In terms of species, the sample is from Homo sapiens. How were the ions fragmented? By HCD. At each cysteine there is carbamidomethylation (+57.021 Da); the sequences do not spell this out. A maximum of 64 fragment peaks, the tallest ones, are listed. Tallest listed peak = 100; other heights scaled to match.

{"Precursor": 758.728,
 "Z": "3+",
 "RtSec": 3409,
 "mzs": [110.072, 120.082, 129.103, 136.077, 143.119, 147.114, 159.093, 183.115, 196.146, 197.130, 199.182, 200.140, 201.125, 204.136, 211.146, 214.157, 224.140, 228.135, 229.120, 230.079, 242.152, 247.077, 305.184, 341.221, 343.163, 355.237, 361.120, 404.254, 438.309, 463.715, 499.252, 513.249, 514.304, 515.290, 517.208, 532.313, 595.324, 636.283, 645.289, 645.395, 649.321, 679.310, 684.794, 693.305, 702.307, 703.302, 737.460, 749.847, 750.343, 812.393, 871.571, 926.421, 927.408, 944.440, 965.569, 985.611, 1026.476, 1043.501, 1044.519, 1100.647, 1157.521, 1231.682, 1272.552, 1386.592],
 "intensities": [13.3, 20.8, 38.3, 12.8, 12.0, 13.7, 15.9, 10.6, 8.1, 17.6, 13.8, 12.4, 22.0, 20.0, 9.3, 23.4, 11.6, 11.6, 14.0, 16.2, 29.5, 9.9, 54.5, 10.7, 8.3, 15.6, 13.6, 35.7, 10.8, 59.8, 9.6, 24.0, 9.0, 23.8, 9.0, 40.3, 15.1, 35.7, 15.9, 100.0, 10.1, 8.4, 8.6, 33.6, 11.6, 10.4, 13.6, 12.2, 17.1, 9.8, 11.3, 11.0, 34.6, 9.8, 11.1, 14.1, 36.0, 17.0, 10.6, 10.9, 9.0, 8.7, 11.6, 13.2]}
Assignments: immonium H 110.072, y1-H2O 129.103, immonium Y 136.077, y1 147.114, immonium W 159.093, int. VT-H2O 183.115, int. NL-CO 200.140, int. VT 201.125, y2 204.136, a2 214.157, b2-H2O 224.140, int. NL 228.135, int. DN 230.079, b2 242.152, int. MD 247.077, y3 305.184, int. NLL 341.221, int. DNL 343.163, int. LIQ 355.237, int. MDN 361.120, y4 404.254, b7-H2O++ 463.715, b8-H2O++ 513.249, y5-H2O 514.304, y5-NH3 515.290, int. THYD 517.208, y5 532.313, b10-H2O++ 636.283, b10++ 645.289, y6 645.395, b5-NH3 649.321, b11-H2O++ 693.305, b11++ 702.307, b12-H2O++ 749.847, b12-NH3++ 750.343, y8 871.571, b7-H2O 926.421, b7-NH3 927.408, b7 944.440, y9 985.611, b8-NH3 1026.476, b8 1043.501, y10 1100.647, b9-NH3 1157.521, y11 1231.682, b10-NH3 1272.552, b11-NH3 1386.592
Top hit: QLWTHYDVMDNLLIQVTGK - 0.99
PTMs: none
Chemical formula: C103H160N26O30S
Protein's organism: Homo sapiens
Precursor neutral mass: 2273.162 Da